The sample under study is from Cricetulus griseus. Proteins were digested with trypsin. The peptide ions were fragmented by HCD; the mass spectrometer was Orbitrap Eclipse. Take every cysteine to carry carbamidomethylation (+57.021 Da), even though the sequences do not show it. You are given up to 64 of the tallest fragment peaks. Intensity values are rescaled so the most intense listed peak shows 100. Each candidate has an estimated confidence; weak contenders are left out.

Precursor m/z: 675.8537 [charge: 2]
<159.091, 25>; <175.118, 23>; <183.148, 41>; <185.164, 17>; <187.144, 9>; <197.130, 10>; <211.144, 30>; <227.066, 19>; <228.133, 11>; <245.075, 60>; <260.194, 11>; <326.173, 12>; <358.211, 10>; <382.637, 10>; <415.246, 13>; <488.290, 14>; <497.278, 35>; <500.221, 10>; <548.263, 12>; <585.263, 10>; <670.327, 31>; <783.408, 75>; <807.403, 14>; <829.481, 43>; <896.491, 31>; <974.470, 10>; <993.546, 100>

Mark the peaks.
175.118 = y(1) +R | 670.327 = y(5) | 783.408 = y(6) +I | 896.491 = y(7) +I | 993.546 = y(8) +P | 497.278 = y(8)(2+) | 245.075 = b(2) +ED | 227.066 = b(2)-H2O | 183.148 = internal LP-CO | 211.144 = internal LP | 228.133 = internal IN

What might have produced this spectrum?
EDLPIINSFFR
Conf.: very strong
Not ruled out: -